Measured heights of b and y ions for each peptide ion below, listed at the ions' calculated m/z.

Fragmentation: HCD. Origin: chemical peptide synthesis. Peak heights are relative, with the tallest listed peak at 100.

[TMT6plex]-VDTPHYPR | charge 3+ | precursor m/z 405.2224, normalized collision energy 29
175.119=21 <y1>; 272.172=43 <y2>; 286.651=45 <y4²⁺>; 329.239=9 <b1>; 335.177=34 <y5²⁺>
385.701=12 <y6²⁺>; 390.216=28 <b5²⁺>; 435.235=88 <y3>; 444.266=89 <b2>; 471.748=3 <b6²⁺>
545.313=100 <b3>; 572.294=63 <y4>; 642.366=5 <b4>; 669.347=17 <y5>; 779.425=3 <b5>
885.421=5 <y7>

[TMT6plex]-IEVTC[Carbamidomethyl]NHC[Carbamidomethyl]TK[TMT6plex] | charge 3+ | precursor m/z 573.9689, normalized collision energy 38
319.181=1 <y3²⁺>; 343.254=17 <b1>; 376.276=35 <y1>; 387.710=24 <y4²⁺>; 444.732=4 <y5²⁺>
472.297=41 <b2>; 477.323=79 <y2>; 524.747=3 <y6²⁺>; 542.276=18 <b7²⁺>; 571.365=40 <b3>
575.271=5 <y7²⁺>; 622.292=4 <b8²⁺>; 624.805=3 <y8²⁺>; 637.354=100 <y3>; 672.413=28 <b4>
672.816=2 <b9²⁺>; 689.326=2 <y9²⁺>; 774.413=17 <y4>; 832.444=18 <b5>; 888.456=4 <y5>
946.487=36 <b6>; 1048.487=2 <y6>; 1083.545=3 <b7>; 1149.534=3 <y7>

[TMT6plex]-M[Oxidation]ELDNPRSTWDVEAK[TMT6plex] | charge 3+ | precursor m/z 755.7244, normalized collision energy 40
376.276=59 <y1>; 377.206=5 <b1>; 447.313=83 <y2>; 506.248=5 <b2>; 576.355=51 <y3>
619.332=3 <b3>; 660.859=3 <y9²⁺>; 675.424=100 <y4>; 709.385=26 <y10²⁺>; 766.407=83 <y11²⁺>
790.451=45 <y5>; 795.875=4 <b11²⁺>; 823.920=7 <y12²⁺>; 848.402=12 <b5>; 880.462=18 <y13²⁺>
944.984=17 <y14²⁺>; 976.530=21 <y6>; 1077.578=16 <y7>; 1164.610=24 <y8>

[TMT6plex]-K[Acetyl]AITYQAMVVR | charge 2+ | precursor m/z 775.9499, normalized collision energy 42
175.119=100 <y1>; 274.187=17 <y2>; 400.276=98 <b1>; 424.758=4 <b5²⁺>; 471.313=74 <b2>
488.787=4 <b6²⁺>; 504.296=9 <y4>; 524.305=8 <b7²⁺>; 575.333=11 <y5>; 584.397=55 <b3>
685.445=54 <b4>; 703.392=9 <y6>; 848.508=22 <b5>; 866.455=9 <y7>; 967.503=15 <y8>
976.567=19 <b6>; 1047.604=17 <b7>; 1080.587=7 <y9>; 1151.624=23 <y10>; 1178.644=4 <b8>